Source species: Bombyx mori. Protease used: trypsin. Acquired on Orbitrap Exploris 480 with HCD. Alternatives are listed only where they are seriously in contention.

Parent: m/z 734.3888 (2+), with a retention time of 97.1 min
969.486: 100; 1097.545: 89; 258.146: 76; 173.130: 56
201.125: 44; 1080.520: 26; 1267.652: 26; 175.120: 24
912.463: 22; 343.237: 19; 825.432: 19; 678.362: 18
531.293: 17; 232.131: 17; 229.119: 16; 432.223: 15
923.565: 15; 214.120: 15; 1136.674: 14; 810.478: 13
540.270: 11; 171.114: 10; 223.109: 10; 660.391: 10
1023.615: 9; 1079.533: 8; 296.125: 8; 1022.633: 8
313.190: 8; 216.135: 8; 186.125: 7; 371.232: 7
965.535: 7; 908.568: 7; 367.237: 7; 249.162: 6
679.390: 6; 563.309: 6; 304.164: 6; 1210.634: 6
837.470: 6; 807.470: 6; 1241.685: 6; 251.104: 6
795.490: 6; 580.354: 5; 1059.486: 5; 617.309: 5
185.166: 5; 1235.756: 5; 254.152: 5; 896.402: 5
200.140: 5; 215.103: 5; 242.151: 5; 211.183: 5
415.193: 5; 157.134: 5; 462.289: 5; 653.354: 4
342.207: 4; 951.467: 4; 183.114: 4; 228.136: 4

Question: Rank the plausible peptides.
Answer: SLGIQGSFFVQER, confident, 99%

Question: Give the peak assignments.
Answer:
969.486,y8
1097.545,y9
258.146,b3
173.130,a2
201.125,b2
1080.520,y9-17
1267.652,y11
175.120,y1
912.463,y7
343.237,a4
825.432,y6
678.362,y5
531.293,y4
432.223,y3
540.270,y9-18(2+)
171.114,int LG
1079.533,y9-18
371.232,b4
304.164,y2
1210.634,y10
200.140,int VQ-28
242.151,int IQ
415.193,y3-17
951.467,y8-18
183.114,b2-18
228.136,int VQ

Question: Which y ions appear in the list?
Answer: y1, y2, y3, y4, y5, y6, y7, y8, y9, y10 and y11.